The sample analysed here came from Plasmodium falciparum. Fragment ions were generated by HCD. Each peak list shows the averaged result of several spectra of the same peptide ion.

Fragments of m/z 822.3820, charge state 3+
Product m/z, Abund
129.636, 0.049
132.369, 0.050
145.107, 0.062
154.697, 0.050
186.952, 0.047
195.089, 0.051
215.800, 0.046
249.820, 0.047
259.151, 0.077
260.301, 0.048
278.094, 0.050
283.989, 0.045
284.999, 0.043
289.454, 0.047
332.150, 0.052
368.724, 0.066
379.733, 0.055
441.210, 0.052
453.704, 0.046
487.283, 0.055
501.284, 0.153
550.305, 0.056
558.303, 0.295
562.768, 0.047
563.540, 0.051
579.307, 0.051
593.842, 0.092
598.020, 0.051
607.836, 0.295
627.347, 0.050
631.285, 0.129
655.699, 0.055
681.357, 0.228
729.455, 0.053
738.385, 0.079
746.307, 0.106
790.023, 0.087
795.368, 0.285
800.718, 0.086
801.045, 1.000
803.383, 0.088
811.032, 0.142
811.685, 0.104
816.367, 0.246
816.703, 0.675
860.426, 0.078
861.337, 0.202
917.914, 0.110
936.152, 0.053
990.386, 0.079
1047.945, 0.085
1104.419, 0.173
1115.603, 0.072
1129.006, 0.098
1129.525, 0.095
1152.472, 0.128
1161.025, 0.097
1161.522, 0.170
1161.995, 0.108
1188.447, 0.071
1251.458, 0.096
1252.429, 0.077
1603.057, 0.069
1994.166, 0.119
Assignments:
145.107: intact tag
259.151: b_1
379.733: b_4²⁺
501.284: b_6²⁺
558.303: b_7²⁺
607.836: b_8²⁺
631.285: y_5
681.357: b_9²⁺
738.385: b_10²⁺
746.307: y_6
801.045: precursor-CH4SO³⁺
816.367: precursor-H2O³⁺
816.703: precursor-NH3³⁺
860.426: b_12²⁺
861.337: y_7
917.914: b_13²⁺
990.386: y_8
1104.419: y_9
1115.603: b_7
1251.458: y_10
Ranked matches:
  (+144.10)-NINK(+144.10)NENVM(+15.99)NEDDNNNNR (0.99)
Modified residues: an iTRAQ 4-plex tag on the N-terminus, an iTRAQ 4-plex tag on K4 and oxidation on M9
Chemical formula: C90[13C]6H157N33[15N]2O39S
Theoretical neutral mass: 2464.1241 Da